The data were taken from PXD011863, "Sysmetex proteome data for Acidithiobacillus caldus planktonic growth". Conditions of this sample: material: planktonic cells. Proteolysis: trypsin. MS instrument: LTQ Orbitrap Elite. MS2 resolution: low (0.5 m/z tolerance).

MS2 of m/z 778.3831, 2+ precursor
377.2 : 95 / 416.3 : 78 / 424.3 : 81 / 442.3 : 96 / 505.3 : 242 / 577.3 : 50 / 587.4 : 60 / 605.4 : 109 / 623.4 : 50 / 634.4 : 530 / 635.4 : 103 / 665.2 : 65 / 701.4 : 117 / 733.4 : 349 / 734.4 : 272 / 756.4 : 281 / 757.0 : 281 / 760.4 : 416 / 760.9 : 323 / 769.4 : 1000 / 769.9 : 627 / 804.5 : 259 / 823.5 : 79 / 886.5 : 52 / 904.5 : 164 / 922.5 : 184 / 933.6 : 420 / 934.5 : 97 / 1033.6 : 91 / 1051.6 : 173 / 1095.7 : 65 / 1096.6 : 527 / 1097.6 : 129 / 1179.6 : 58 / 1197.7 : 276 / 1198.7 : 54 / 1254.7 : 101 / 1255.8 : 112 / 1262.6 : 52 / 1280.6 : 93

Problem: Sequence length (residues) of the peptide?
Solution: Its length is 14 residues.

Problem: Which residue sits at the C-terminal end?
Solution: R (arginine).

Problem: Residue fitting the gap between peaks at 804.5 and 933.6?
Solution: The gap amounts to 129.1; the matching residue is glutamate (E) at residue mass 129.0.

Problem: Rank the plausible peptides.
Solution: SGTLTYEAVEQTTR - 99%

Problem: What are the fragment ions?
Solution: y3+ 377.2, b5-H2O+ 442.3, y4+ 505.3, b6-H2O+ 605.4, b6+ 623.4, y5+ 634.4, y5+ 13C 635.4, y6+ 733.4, precursor-H2O++ 769.4, y7+ 804.5, b8+ 823.5, b9-H2O+ 904.5, b9+ 922.5, y8+ 933.6, y8+ 13C 934.5, b10-H2O+ 1033.6, b10+ 1051.6, y9+ 1096.6, y9+ 13C 1097.6, y10+ 1197.7, y10+ 13C 1198.7, b12-H2O+ 1262.6, b12+ 1280.6

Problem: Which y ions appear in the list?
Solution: y3, y4, y5, y6, y7, y8, y9 and y10.

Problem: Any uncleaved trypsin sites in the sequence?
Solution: Missed sites: 0.